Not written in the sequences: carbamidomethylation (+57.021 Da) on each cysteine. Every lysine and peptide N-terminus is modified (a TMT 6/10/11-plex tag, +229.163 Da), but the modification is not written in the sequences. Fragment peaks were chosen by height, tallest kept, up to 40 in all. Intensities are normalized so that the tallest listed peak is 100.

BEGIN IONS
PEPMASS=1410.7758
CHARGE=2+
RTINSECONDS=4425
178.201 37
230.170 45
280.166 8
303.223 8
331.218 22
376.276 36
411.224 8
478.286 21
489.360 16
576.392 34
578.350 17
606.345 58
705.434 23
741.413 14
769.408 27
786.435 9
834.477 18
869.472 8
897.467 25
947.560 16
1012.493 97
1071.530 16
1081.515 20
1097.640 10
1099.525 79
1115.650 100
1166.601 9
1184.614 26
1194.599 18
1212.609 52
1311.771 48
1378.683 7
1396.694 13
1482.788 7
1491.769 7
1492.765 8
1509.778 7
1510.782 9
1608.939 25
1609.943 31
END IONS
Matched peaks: 376.276 is y1 +K; 489.360 is y2 +L; 576.392 is y3 +S; 705.434 is y4 +E; 834.477 is y5 +E; 947.560 is y6 +L; 1115.650 is y8 +PA; 1311.771 is y10 +PV; 1608.939 is y13 +PSL; 331.218 is b1 +T; 478.286 is b2 +F; 606.345 is b3 +Q; 769.408 is b4 +Y; 897.467 is b5 +Q; 1012.493 is b6 +D; 1099.525 is b7 +S; 1212.609 is b8 +L; 1396.694 is b10 +PS; 1509.778 is b11 +L; 1097.640 is y8-18; 1081.515 is b7-18; 1194.599 is b8-18; 1378.683 is b10-18; 1491.769 is b11-18; 1492.765 is b11-17; 303.223 is a1; 578.350 is a3; 741.413 is a4; 869.472 is a5; 1071.530 is a7; 1184.614 is a8; 411.224 is internal PALE; 230.170 is cleaved tag; 1510.782 is b11 iso1; 1609.943 is y13 iso1
Best match: TFQYQDSLPSLPVPALEESLK (confidence 99%)
PTMs: only the fixed ones
Monoisotopic mass: 2819.5363 Da
Share of listed intensity explained: 93%
Backbone bonds with an ion: 17 of 20
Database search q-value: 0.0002
Organism: Mus musculus
Observed mass: 2819.537 Da

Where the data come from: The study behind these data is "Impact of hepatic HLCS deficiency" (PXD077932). The sample was taken from Mus musculus. Conditions of this sample: run type: fraction series; material: liver; genotype: Hlcs floxed; time: 24 h fasted; tmt mix: eGFP-injected control and iCre-injected Hlcs liver knockout; fraction: 7. Peptides were produced with trypsin as the protease. Instrument used: Orbitrap Fusion Lumos. Fragmentation used: HCD.